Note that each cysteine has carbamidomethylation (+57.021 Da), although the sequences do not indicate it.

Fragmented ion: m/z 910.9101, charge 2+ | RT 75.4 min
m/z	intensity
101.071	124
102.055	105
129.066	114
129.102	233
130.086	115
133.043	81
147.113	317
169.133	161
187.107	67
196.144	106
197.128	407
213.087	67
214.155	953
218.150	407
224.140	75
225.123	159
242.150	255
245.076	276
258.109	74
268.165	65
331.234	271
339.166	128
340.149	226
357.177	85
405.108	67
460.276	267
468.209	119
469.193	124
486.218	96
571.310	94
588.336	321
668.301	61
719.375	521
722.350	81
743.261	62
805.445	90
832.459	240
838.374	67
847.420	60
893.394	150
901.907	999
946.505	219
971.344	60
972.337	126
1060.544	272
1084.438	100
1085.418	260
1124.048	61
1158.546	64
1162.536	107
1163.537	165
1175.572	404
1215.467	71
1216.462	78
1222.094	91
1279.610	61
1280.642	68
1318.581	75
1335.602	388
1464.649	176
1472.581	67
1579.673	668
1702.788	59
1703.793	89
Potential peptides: {"QIDECDNNLMQELAK": "near certain, 99%"}
Mods: only the fixed ones
Molecular formula: C73H121N21O29S2
Theoretical neutral mass: 1819.8080 Da
Error: -1.3 ppm
Share of listed intensity explained: 83%
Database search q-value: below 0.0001
Annotation:
101.071	124	a1
102.055	105	immonium E
129.066	114	?
129.102	233	y1-H2O
130.086	115	y1-NH3
133.043	81	immonium C(cam)
147.113	317	y1
169.133	161	?
187.107	67	?
196.144	106	?
197.128	407	?
213.087	67	?
214.155	953	a2
218.150	407	y2
224.140	75	b2-H2O
225.123	159	b2-NH3
242.150	255	b2
245.076	276	int DE
258.109	74	int QE
268.165	65	?
331.234	271	y3
339.166	128	b3-H2O
340.149	226	b3-NH3
357.177	85	b3
405.108	67	int DEC
460.276	267	y4
468.209	119	b4-H2O
469.193	124	b4-NH3
486.218	96	b4
571.310	94	y5-NH3
588.336	321	y5
668.301	61	y11^2
719.375	521	y6
722.350	81	?
743.261	62	b6-H2O
805.445	90	?
832.459	240	y7
838.374	67	y14-NH3^2
847.420	60	?
893.394	150	?
901.907	999	prec-H2O^2
946.505	219	y8
971.344	60	b8-H2O
972.337	126	b8-NH3
1060.544	272	y9
1084.438	100	b9-H2O
1085.418	260	b9-NH3
1124.048	61	?
1158.546	64	y10-NH3
1162.536	107	?
1163.537	165	?
1175.572	404	y10
1215.467	71	b10-H2O
1216.462	78	b10-NH3
1222.094	91	?
1279.610	61	?
1280.642	68	?
1318.581	75	y11-NH3
1335.602	388	y11
1464.649	176	y12
1472.581	67	b12-H2O
1579.673	668	y13
1702.788	59	?
1703.793	89	?

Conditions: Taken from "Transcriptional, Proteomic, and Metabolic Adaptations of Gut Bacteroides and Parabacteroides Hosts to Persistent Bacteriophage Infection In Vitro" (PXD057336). Protein digestion was performed with trypsin. Mass spectrometer Orbitrap Exploris 480, fragmentation HCD.